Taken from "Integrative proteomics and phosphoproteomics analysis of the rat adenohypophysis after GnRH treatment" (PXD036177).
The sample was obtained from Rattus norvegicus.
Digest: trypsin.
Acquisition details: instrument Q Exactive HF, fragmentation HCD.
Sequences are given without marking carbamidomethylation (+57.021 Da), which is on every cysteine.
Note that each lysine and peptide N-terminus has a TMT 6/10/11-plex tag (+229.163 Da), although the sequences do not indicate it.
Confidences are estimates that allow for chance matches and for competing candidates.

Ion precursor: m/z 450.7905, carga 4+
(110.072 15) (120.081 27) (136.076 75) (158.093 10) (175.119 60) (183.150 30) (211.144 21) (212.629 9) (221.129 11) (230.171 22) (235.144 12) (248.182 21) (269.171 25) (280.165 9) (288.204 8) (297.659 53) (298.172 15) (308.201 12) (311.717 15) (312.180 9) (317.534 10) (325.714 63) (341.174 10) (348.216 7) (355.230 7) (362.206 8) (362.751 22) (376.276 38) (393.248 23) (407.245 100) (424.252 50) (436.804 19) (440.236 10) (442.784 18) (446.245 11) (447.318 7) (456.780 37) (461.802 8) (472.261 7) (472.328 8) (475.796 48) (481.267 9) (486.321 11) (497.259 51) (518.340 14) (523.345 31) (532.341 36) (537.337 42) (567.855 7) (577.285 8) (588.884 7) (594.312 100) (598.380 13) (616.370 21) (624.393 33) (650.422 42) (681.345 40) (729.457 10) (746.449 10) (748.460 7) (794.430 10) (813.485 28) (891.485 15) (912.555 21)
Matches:
1. KHPELITFK | 99%
Mods: only the fixed ones | Formula: C77[13C]12H145N16[15N]3O19 | Monoisotopic mass: 1799.1278 Da | Precursor error: +2.8 ppm | Intensity explained: 19% | Cleavages seen: 6 of 8 | Observed mass: 1799.133 Da | Residues the ladder does not order: K1-H2, P3-E4
Fragment annotation:
475.796 b4++
376.276 y1
532.341 b5++
624.393 y3
523.345 y2
120.081 immonium F
230.171 tag ion
362.751 b2++
110.072 immonium H
317.534 b4+++
355.230 b5+++
588.884 b6++
Probably co-isolated: GHLLYVPLSPGQHR [z=4] - y1 175.119, y2 312.180, b2 424.252, y3 440.236, y4 497.259, b3 537.337, y5 594.312, b4 650.422, y6 681.345, y7 794.430, b5 813.485, y8 891.485, b6 912.555